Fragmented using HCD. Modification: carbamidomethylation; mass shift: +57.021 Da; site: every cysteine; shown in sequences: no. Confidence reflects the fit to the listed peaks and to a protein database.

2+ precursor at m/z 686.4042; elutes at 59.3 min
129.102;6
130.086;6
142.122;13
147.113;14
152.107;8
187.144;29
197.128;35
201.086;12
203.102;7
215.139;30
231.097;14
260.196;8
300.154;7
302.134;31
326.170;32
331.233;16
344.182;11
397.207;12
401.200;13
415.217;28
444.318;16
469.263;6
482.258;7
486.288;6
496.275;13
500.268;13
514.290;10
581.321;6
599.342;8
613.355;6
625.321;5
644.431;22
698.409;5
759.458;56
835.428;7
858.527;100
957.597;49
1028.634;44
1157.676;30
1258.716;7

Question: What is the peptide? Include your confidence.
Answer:
  LTEAVVDSILAIK, probability 0.99

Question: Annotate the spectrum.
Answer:
y(1)+ 147.113
y(2)+ 260.196
y(3)+ 331.233
y(4)+ 444.318
y(6)+ 644.431
y(7)+ 759.458
y(8)+ 858.527
y(9)+ 957.597
y(10)+ 1028.634
y(11)+ 1157.676
y(12)+ 1258.716
b(2)+ 215.139
b(3)+ 344.182
b(4)+ 415.217
b(5)+ 514.290
b(6)+ 613.355
y(1)-H2O+ 129.102
y(1)-NH3+ 130.086
b(2)-H2O+ 197.128
b(3)-H2O+ 326.170
b(4)-H2O+ 397.207
b(5)-H2O+ 496.275
a(2)+ 187.144
a(5)+ 486.288
int EA 201.086
int TE-CO 203.102
int TE 231.097
int EAV 300.154
int TEA 302.134
int TEAV 401.200

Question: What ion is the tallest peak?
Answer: That peak, m/z 858.527, is y(8)+: the last 8 residues (VDSILAIK), charge 1+.

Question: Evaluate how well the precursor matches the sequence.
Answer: -6.0 ppm, based on a calculated m/z of 686.4083.

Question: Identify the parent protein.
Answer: T-complex protein 1 subunit zeta (CCT6A, P40227), residues 168 to 180.

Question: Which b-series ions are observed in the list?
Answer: b2, b3, b4, b5 and b6.